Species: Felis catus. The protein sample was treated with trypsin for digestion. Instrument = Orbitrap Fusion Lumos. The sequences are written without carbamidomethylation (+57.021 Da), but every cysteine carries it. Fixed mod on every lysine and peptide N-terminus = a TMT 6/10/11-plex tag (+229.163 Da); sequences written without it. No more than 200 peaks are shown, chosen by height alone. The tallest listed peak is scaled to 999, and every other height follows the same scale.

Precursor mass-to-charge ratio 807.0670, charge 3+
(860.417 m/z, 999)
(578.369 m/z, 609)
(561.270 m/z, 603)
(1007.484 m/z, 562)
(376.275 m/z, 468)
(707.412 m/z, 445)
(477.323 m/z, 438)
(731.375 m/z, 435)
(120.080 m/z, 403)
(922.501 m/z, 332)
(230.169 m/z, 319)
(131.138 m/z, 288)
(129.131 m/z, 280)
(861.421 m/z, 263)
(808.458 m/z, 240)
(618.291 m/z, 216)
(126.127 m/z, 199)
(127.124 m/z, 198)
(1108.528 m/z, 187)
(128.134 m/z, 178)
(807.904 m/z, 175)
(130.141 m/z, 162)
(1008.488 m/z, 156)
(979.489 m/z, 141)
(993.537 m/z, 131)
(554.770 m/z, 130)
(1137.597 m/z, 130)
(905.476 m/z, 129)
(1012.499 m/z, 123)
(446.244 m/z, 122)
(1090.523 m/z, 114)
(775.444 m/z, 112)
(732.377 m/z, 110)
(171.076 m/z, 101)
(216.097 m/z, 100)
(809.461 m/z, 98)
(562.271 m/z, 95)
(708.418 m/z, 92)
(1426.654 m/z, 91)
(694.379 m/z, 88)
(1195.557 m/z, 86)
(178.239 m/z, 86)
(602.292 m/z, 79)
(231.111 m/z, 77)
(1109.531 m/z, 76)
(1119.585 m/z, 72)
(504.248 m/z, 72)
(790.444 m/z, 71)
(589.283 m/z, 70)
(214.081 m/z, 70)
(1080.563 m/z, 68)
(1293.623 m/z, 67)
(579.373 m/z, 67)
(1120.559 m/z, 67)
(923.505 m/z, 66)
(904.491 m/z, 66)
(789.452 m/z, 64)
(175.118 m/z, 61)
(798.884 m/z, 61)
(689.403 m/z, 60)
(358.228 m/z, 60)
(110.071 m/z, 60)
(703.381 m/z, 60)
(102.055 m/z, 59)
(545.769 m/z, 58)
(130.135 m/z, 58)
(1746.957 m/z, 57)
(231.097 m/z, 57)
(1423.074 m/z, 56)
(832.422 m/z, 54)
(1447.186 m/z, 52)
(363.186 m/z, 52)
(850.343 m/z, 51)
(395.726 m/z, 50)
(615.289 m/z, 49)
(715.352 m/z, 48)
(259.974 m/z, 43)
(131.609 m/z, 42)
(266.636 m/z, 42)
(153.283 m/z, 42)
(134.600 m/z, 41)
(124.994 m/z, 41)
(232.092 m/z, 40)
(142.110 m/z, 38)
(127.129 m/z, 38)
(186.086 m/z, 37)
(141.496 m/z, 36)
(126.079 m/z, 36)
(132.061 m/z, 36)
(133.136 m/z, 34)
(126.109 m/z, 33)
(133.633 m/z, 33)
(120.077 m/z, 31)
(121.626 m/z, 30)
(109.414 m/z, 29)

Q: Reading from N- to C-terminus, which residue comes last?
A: Lysine, written K.

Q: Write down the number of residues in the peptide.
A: 19 residues.

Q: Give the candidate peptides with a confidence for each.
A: SEN[Deamidated]GLEFTSSGSANTETTK - 99%

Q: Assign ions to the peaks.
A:
* 860.42 = b(6)
* 578.37 = y(3)
* 561.27 = b(3)
* 1007.48 = b(7)
* 376.28 = y(1)
* 707.41 = y(4)
* 477.32 = y(2)
* 731.38 = b(5)
* 120.08 = imm F
* 922.50 = y(6)
* 230.17 = cleaved tag
* 131.14 = reporter
* 129.13 = reporter
* 861.42 = b(6) M+1
* 618.29 = b(4)
* 126.13 = reporter
* 127.12 = reporter
* 1108.53 = b(8)
* 128.13 = reporter
* 130.14 = reporter
* 1008.49 = b(7) M+1
* 979.49 = a(7)
* 993.54 = y(7)
* 1137.60 = y(9)
* 905.48 = y(6)-NH3
* 446.24 = b(2)
* 1090.52 = b(8)-H2O
* 732.38 = b(5) M+1
* 216.10 = internal NT
* 562.27 = b(3) M+1
* 708.42 = y(4) M+1
* 1426.65 = b(12)
* 1195.56 = b(9)
* 1109.53 = b(8) M+1
* 1119.59 = y(9)-H2O
* 790.44 = y(5)-H2O
* 214.08 = internal SSG-H2O
* 1080.56 = y(8)
* 579.37 = y(3) M+1
* 1120.56 = y(9)-NH3
* 923.51 = y(6) M+1
* 904.49 = y(6)-H2O
* 689.40 = y(4)-H2O
* 703.38 = a(5)
* 102.06 = imm E
* 130.14 = reporter
* 231.10 = internal TE
* 832.42 = a(6)
* 395.73 = y(5)-H2O++
* 232.09 = internal SSG
* 127.13 = reporter
* 186.09 = internal AN

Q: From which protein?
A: Non-selective voltage-gated ion channel VDAC1 (VDAC2, A0ABI8A0Q6), residues 111 to 129.

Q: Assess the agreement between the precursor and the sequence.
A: Taking 807.0674 as the calculated m/z, the error equals -0.5 ppm.

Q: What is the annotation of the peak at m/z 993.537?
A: The peak at m/z 993.537 belongs to y(7), i.e. the last 7 residues (ANTETTK), charge 1+.

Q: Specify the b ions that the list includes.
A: b2, b3, b4, b5, b6, b7, b8, b9 and b12.